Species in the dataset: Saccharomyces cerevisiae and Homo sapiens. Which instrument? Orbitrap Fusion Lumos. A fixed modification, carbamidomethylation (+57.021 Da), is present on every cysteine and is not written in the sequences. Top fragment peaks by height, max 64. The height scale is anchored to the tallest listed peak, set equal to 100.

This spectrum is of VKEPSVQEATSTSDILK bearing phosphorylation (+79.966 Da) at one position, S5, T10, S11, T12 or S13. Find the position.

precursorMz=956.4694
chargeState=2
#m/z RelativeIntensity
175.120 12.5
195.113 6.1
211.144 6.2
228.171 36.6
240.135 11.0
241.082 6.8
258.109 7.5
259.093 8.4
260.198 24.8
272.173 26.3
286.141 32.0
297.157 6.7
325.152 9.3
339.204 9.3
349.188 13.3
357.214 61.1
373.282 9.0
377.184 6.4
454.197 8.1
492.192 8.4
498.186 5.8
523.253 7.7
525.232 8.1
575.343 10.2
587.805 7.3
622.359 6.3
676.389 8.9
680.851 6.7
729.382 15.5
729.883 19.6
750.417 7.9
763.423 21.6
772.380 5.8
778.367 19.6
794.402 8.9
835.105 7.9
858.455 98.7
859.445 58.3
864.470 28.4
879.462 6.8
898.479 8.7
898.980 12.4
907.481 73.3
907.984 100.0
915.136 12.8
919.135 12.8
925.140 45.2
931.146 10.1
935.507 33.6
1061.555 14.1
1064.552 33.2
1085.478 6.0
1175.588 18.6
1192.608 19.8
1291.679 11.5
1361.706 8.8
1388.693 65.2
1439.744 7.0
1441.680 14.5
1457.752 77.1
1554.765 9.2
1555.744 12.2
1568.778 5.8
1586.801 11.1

The site is S5, and the peptide is written VKEPS[+79.9663]VQEATSTSDILK. S5, not T10, is consistent with y8 at 864.470, y9 at 935.507 and y10 at 1064.552. It is S5, and not S11, that fits y8 at 864.470, y9 at 935.507 and y10 at 1064.552. The signal assigned to y8 at 864.470, y9 at 935.507 and y10 at 1064.552 is compatible with S5 and not with T12.

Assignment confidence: secure, 99%
Annotated peaks: y2 +LK at 260.20, y3 +I at 373.28, y5 +SD at 575.34, y6 +T at 676.39, y7 +S at 763.42, y8 +T at 864.47, y9 +A at 935.51, y10 +E at 1064.55, y11 +Q at 1192.61, y12 +V at 1291.68, y14 +PS[+79.9663] at 1555.74, y14(2+) at 778.37, b2 +VK at 228.17, b3 +E at 357.21, y11-NH3 at 1175.59, y11-H2O(2+) at 587.81, y13-H3PO4(2+) at 680.85, y14-H3PO4 at 1457.75, y14-H3PO4(2+) at 729.38, y15-H3PO4 at 1586.80, b2-NH3 at 211.14, b3-H2O at 339.20, b6-H3PO4 at 622.36, b7-H3PO4 at 750.42, b8-H3PO4 at 879.46, b14-H3PO4 at 1441.68, b15-H3PO4 at 1554.77, precursor-H3PO4(2+) at 907.48, QE internal at 258.11, PS[+79.9663]VQ internal at 492.19, y14-H3PO4(2+) M+1 at 729.88, precursor-H3PO4(2+) M+1 at 907.98